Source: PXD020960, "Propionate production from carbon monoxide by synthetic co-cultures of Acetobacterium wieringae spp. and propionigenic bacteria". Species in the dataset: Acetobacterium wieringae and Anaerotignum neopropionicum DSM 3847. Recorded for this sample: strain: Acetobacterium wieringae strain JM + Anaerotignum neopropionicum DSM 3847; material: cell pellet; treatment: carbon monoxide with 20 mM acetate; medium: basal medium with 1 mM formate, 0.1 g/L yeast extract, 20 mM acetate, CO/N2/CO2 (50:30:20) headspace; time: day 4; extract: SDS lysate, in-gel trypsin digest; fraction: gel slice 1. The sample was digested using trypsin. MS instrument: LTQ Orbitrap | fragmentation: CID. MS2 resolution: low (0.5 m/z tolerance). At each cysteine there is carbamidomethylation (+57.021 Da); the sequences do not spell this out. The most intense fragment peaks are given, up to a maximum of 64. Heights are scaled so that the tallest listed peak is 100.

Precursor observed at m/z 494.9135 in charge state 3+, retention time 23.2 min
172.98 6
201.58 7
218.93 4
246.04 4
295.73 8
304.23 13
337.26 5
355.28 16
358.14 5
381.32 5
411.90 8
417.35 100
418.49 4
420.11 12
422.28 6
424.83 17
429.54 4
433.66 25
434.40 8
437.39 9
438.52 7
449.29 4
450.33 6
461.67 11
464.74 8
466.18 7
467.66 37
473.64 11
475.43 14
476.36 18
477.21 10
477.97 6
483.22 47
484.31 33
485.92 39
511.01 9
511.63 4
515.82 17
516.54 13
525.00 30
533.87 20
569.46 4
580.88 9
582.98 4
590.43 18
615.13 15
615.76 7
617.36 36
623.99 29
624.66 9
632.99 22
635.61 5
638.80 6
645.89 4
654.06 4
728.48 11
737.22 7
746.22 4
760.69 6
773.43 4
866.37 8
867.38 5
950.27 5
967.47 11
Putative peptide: AM(ox)QKDFETVLER
Confidence in the match: confident
Calculated mass: 1481.7184 Da | Mass error: +0.2 ppm | Cleavages seen: 6 of 11 | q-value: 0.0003
Fragment annotation: b5^2 at 295.73 | y2 at 304.23 | y3 at 417.35 | y3 M+1 at 418.49 | b7-H2O^2 at 424.83 | b7^2 at 433.66 | b4 or b8-H2O^2 at 475.43 | y4 at 516.54 | b9-H2O^2 at 525.00 | b9^2 at 533.87 | b5 or b10^2 at 590.43 | y5 at 617.36 | y10-H2O^2 at 623.99 | y10^2 at 632.99 | y6-H2O at 728.48 | b7 at 866.37 | b7 M+1 at 867.38 | b8 at 967.47